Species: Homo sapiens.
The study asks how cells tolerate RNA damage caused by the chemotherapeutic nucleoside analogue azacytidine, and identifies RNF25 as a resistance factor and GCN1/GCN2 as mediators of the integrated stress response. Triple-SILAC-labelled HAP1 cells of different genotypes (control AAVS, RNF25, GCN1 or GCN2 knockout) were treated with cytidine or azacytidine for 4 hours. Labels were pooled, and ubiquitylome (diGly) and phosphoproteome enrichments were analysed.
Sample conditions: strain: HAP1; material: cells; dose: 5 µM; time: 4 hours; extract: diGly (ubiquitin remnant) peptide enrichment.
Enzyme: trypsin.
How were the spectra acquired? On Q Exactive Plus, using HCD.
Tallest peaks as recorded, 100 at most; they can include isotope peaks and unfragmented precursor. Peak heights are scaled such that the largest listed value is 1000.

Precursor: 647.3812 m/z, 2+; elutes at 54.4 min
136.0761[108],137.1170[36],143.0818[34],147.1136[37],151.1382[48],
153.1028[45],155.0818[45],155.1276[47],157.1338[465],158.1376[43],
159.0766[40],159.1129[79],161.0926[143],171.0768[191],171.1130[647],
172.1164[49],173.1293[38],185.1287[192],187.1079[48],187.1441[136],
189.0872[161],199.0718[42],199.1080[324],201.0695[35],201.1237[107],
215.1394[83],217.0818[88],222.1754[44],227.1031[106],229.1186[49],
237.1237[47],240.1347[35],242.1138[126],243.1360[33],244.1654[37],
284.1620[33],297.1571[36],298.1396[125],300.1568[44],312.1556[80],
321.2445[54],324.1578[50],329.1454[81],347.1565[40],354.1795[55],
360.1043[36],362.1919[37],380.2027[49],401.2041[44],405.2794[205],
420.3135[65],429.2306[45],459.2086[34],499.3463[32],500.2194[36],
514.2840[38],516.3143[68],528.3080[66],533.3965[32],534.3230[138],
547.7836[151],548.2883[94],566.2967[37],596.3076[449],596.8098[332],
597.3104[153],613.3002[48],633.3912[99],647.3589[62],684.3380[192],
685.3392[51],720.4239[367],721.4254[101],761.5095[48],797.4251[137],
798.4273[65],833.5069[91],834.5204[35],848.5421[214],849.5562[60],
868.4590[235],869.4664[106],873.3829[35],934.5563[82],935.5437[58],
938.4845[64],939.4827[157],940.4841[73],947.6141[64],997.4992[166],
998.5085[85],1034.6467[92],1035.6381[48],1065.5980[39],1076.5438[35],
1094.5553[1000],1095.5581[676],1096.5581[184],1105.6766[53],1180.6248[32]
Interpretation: TSASVSDIIVVAK[Label:2H(4)], probability 99%
Chemical formula: C56H96[2H]4N14O20 | Calculated mass: 1292.7489 Da | Bonds covered: 10 of 12 | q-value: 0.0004 | From protein: Transmembrane protein 98 (TMEM98, Q9Y2Y6) | Location: 121-133 | Residues the ladder does not order: T1-S2, D7-I8
Labelled peaks:
848.5421 → y8+
171.0768 → b2-H2O+
189.0872 → b2+
161.0926 → a2+
242.1138 → b3-H2O+
1034.6467 → y10+
329.1454 → b4-H2O+
420.3135 → y4+
947.6141 → y9+
321.2445 → y3+
1105.6766 → y11+
761.5095 → y7+
151.1382 → y1+
222.1754 → y2+
347.1565 → b4+
533.3965 → y5+